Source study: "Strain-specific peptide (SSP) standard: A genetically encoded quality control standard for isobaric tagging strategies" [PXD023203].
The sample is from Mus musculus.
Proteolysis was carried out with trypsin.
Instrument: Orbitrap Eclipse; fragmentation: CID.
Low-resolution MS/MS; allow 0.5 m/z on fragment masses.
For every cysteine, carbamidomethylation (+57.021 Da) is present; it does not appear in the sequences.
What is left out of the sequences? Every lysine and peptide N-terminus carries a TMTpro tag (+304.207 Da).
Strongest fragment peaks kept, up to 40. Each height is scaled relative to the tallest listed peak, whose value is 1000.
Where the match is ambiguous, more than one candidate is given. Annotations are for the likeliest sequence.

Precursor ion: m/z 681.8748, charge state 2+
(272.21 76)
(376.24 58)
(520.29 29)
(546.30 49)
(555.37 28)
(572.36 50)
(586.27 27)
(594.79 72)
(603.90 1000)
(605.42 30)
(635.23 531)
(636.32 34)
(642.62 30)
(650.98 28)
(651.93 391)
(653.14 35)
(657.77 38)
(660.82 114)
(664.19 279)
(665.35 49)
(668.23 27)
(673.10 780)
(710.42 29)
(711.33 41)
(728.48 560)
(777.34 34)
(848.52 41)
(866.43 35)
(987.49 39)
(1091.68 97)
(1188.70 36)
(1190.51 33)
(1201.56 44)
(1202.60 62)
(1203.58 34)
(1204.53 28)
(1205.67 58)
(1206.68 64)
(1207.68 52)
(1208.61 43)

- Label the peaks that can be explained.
  272.21 is y2 | 728.48 is y7 | 987.49 is y10 | 376.24 is b1 | 520.29 is b3 | 635.23 is b4 | 777.34 is b6 | 848.52 is b7 | 1091.68 is b9 | 1188.70 is b10 | 710.42 is y7-H2O | 673.10 is p-H2O^2+ | 636.32 is b4 iso1

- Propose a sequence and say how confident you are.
  AGSDAAASRPR
How sure: 0.99
Also possible: none

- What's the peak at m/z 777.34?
  The peak at m/z 777.34 is assigned to b6, which represents the first 6 residues (AGSDAA), charge 1+.

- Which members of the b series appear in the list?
  b1, b3, b4, b6, b7, b9 and b10.

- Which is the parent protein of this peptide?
  Large ribosomal subunit protein eL6 (Rpl6, P47911), residues 19 to 29.